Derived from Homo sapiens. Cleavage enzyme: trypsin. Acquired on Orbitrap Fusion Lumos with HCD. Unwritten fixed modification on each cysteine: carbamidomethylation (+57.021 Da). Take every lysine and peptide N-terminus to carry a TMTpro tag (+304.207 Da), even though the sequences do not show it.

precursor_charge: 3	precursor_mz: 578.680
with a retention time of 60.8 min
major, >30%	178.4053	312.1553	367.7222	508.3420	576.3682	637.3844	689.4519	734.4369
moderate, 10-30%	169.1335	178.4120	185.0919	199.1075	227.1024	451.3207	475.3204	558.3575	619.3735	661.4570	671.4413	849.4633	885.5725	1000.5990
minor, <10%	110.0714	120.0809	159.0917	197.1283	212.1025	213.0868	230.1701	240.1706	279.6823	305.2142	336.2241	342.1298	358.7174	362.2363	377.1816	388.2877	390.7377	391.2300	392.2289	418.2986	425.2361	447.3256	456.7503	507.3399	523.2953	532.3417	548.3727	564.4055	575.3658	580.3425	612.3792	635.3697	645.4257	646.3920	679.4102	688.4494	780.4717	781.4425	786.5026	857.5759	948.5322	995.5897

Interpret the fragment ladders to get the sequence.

Since the precursor at m/z 578.680 has charge 3+, its neutral mass is 1733.018 Da.

y series, read from the C-terminus, beginning at water plus a proton (19.018):
y1 451.3207: +432.3029 = K(+304.21)
y2 508.3420: +57.0213 = G
y3 637.3844: +129.0424 = E
y4 734.4369: +97.0525 = P
y5 849.4633: +115.0264 = D
y6 948.5322: +99.0689 = V
Last y ion to whole peptide (MH+): 785.49 = a gap that this step does not resolve

The b ions, taken from the N-terminus, build up from a proton (1.007):
b1 362.2363: +361.2290 = G with the terminal +304.21
b2 475.3204: +113.0841 = L/I
b3 576.3682: +101.0478 = T
b4 689.4519: +113.0837 = L/I
b5 786.5026: +97.0507 = P
b6 885.5725: +99.0699 = V
b7 1000.5990: +115.0265 = D

With a calculated mass of 1733.022 Da, GITLPVDPEGK is the matched peptide. Note that the steps do not separate L from I.

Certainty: firm
Fragment annotation:
  169.13 int(PV-28)
  185.09 int(DP-28)
  197.13 int(PV)
  199.11 int(PE-28)
  213.09 int(DP)
  227.10 int(PE)
  305.21 whole tag
  312.16 int(PVD)
  342.13 int(DPE)
  358.72 y4-18^2+
  362.24 b1
  367.72 y4^2+
  425.24 y5^2+
  447.33 a2
  451.32 y1
  475.32 b2
  508.34 y2
  523.30 y7^2+
  548.37 a3
  558.36 b3-18
  576.37 b3
  619.37 y3-18
  637.38 y3
  661.46 a4
  671.44 b4-18
  689.45 b4
  734.44 y4
  786.50 b5
  849.46 y5
  857.58 a6
  885.57 b6
  948.53 y6
  1000.60 b7